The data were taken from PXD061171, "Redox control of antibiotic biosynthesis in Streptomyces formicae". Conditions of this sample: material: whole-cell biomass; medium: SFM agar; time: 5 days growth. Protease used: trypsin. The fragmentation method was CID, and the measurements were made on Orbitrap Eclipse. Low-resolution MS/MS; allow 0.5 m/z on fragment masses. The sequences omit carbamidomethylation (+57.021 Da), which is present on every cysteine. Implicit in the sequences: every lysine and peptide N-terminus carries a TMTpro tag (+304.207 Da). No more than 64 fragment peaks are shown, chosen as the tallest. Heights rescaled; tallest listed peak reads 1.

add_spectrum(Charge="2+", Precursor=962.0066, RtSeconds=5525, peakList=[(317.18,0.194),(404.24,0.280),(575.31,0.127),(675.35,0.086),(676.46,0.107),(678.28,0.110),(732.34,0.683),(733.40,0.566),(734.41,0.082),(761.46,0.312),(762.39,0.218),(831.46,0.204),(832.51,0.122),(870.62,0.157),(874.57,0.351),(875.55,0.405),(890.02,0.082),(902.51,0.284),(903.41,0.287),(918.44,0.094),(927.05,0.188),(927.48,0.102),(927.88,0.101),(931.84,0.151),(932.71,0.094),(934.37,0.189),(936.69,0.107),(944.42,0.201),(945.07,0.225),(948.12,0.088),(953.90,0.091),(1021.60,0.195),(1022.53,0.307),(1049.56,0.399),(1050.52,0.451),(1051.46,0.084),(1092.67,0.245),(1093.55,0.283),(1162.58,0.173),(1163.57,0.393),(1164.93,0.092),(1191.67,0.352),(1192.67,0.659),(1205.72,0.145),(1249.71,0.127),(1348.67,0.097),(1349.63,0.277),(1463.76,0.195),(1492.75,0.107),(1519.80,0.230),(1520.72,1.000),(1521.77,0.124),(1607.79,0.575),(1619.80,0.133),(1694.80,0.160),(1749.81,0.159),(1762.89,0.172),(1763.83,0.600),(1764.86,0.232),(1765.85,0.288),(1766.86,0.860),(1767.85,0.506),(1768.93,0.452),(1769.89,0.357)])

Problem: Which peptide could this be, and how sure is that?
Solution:
1. VGNWIFAVGGGEDAAR (prob. 99%)

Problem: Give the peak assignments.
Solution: y3 (317.18); y7 (675.35); y8 (732.34); y9 (831.46); y10 (902.51); y11 (1049.56); y12 (1162.58); y13 (1348.67); y15 (1519.80); b1 (404.24); b3 (575.31); b4 (761.46); b5 (874.57); b6 (1021.60); b7 (1092.67); b8 (1191.67); y9 13C (832.51)